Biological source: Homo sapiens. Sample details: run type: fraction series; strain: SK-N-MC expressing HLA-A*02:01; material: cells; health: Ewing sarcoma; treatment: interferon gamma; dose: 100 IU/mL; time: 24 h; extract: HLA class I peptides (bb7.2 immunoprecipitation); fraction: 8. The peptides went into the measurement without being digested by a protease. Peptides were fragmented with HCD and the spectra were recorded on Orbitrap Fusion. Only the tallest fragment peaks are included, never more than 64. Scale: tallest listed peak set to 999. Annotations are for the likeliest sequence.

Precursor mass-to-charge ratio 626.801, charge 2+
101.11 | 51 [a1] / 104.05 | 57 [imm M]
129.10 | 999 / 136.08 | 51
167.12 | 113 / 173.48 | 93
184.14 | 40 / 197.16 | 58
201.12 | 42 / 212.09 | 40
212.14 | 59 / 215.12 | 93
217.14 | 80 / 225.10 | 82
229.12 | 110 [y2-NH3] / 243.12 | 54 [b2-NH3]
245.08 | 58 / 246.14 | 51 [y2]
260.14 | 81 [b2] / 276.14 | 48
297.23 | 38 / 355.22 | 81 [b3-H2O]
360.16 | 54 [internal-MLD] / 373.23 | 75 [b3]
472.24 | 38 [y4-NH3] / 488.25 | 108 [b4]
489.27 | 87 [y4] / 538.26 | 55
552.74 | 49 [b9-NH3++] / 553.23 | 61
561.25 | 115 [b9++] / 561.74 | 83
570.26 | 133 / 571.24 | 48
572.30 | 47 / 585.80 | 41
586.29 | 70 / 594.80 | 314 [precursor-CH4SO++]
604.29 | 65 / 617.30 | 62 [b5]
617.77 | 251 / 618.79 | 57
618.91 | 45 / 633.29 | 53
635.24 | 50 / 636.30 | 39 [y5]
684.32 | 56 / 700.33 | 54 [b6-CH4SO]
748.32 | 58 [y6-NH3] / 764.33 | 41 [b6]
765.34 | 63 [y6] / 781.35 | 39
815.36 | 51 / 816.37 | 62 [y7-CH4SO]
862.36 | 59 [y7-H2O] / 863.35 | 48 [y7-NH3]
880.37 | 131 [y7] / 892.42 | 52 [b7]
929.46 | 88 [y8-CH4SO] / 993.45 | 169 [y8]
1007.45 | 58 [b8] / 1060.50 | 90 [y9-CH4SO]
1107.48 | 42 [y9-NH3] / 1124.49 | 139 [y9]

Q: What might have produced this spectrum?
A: KMLDEM(ox)KDNL - 0.99

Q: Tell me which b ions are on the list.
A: b2, b3, b4, b5, b6, b7, b8 and b9.